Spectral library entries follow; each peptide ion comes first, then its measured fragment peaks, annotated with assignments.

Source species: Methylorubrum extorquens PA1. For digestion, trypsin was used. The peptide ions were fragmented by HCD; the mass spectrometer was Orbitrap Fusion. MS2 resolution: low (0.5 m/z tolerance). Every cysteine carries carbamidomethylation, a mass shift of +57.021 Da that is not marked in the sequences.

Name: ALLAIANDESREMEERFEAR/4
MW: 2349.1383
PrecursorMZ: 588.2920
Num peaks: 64
157.1 306 a2+ or y1-H2O+
158.1 28
175.4 24
185.1 254 b2+
186.1 19
227.1 25
228.9 18
246.1 117 y2+
256.0 18
298.1 61 b3+
339.6 22 y5++
369.3 37 b4+
404.2 117 y6++
411.2 17
464.8 17
468.6 20
481.0 31
485.7 25
486.5 20
523.8 120 y12+++
534.1 43
534.8 23
537.7 29
542.2 25
562.3 86 y13+++
573.3 18
594.2 18
600.0 61
600.7 41
602.0 20
623.8 419 y15+++
633.2 18
661.4 494 y16+++ or y5-NH3+
662.0 255
663.0 21
670.9 16
685.2 999 y17+++
686.0 94
686.9 29
697.6 26
711.3 18
716.7 33
722.8 993 y18+++
723.5 412
724.4 39
745.5 37
776.3 16
777.7 22
812.7 16
823.0 21
869.9 29
877.0 16
890.7 29
891.6 41
904.7 66
905.4 60
926.5 72
947.2 24
960.9 99
961.9 17
983.8 27
1002.7 18
1006.5 17
1019.2 24
ID confidence: 0.99